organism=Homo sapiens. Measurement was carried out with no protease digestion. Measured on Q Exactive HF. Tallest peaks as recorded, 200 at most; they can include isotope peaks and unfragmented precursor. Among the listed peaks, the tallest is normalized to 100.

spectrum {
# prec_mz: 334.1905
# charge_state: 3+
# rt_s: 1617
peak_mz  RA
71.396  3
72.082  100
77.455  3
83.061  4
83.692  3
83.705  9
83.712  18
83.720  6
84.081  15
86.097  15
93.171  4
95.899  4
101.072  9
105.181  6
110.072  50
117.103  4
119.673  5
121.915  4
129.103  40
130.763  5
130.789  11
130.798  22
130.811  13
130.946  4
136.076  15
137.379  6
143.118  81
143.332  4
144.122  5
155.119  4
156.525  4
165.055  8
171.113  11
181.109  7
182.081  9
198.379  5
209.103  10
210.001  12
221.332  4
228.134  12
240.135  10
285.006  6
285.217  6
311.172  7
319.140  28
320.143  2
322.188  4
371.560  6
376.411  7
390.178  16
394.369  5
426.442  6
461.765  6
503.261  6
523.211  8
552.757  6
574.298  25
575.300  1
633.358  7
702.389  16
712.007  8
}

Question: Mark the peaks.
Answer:
mz,ion
182.081,y1 +Y
319.140,y2 +H
390.178,y3 +A
503.261,y4 +I
574.298,y5 +A
702.389,y6 +K
171.113,b2 +AV
143.118,a2
181.109,internal-AH-CO
209.103,internal-AH
228.134,internal-VQ
322.188,internal-IAH
72.082,immonium V
84.081,immonium K-NH3
86.097,immonium L/I
101.072,immonium Q
110.072,immonium H
136.076,immonium Y
144.122,a2 13C
320.143,y2 13C
575.300,y5 13C

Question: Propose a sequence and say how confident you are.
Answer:
  AVQKAIAHY	99%